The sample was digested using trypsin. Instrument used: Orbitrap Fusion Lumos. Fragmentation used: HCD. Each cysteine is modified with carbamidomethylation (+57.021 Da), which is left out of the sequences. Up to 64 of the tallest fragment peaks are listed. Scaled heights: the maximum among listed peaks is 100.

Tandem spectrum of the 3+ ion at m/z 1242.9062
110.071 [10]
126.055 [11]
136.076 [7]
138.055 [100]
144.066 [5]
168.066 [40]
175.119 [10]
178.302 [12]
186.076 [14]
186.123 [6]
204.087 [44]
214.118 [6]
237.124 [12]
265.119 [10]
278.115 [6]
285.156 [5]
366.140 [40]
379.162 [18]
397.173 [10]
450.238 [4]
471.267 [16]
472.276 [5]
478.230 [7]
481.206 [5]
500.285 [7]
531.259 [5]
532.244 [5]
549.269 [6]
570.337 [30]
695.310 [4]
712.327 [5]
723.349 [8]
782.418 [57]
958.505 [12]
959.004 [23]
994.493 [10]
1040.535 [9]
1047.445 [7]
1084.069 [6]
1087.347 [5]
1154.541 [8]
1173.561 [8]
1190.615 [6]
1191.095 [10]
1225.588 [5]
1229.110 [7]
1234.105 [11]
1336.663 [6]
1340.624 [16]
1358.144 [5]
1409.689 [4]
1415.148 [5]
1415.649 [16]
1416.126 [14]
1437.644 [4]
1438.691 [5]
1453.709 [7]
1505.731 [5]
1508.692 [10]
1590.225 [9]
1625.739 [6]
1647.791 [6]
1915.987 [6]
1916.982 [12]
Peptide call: TYNVAYWGNNYYDVNELGHISVCPDPDVPQAR (almost certain, 99%)
Elemental formula: C166H236N44O53S
Monoisotopic mass: 3725.6845 Da
Error: +3.3 ppm
Intensity explained: 35%
Neutral mass: 3725.697 Da
Residues whose order the peaks leave open: T1-Y2, G8-L17, G18-H19, S21-V22, P26-D27, P29-A31
Peak identities:
ion	m/z
imm H	110.071
imm Y	136.076
y1	175.119
a2	237.124
b2	265.119
int NVA	285.156
b3	379.162
a4	450.238
y4	471.267
b4	478.230
b5-H2O	531.259
b5-NH3	532.244
b5	549.269
y5	570.337
b6-NH3	695.310
b6	712.327
y7	782.418
y9	994.493
y10	1154.541
y12	1340.624
y25^2	1415.148
b24^2	1415.649
y13	1453.709
y15	1647.791